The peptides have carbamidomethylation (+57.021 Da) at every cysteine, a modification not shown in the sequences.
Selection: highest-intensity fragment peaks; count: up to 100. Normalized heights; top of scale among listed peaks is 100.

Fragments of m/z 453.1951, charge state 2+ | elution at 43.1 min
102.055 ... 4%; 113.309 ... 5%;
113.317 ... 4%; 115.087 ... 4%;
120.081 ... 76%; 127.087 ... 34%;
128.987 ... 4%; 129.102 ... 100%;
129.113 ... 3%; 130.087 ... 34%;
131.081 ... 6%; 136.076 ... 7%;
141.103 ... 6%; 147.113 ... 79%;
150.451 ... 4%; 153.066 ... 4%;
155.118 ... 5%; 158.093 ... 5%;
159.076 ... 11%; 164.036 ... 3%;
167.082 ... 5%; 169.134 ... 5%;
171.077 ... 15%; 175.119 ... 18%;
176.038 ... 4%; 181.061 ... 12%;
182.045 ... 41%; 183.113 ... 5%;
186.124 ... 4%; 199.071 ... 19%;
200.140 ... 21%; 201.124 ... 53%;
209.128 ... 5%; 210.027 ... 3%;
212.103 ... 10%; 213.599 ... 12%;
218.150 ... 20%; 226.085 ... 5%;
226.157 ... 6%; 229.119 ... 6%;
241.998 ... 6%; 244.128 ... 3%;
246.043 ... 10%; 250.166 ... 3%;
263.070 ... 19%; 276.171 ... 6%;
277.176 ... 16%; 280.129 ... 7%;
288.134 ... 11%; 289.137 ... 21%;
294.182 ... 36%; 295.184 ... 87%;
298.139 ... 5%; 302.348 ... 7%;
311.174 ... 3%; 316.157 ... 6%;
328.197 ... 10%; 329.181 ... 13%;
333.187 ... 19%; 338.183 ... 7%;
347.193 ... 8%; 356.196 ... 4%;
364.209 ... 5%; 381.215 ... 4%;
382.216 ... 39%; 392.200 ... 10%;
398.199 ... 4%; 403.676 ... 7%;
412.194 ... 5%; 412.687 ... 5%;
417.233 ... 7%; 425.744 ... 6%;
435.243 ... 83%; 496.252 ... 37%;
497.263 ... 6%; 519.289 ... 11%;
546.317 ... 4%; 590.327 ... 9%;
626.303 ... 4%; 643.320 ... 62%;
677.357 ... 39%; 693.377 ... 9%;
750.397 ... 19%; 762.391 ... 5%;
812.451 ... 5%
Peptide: DM[+15.9949]FYSAR
Est. probability: 0.95
Molecular formula: C39H56N10O13S; Share of listed intensity explained: 20%; From protein: Peroxisomal acyl-coenzyme A thioester hydrolase 1 (TES1, P41903); Location: 196-202; Organism: Saccharomyces cerevisiae; Measured neutral mass: 904.376 Da; Order taken from the database: D1-M2, S5-A6
Marked peaks: 120.081 = immonium F, 643.320 = y5, 496.252 = y4, 263.070 = b2, 199.071 = b2-CH4SO, 333.187 = y3, 175.119 = y1, 136.076 = immonium Y, 158.093 = y1-NH3, 129.113 = immonium R

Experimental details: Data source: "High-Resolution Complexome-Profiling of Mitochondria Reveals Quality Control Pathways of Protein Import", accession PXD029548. The sample comes from Saccharomyces cerevisiae. For digestion, trypsin was used. Source instrument: Orbitrap Exploris 480.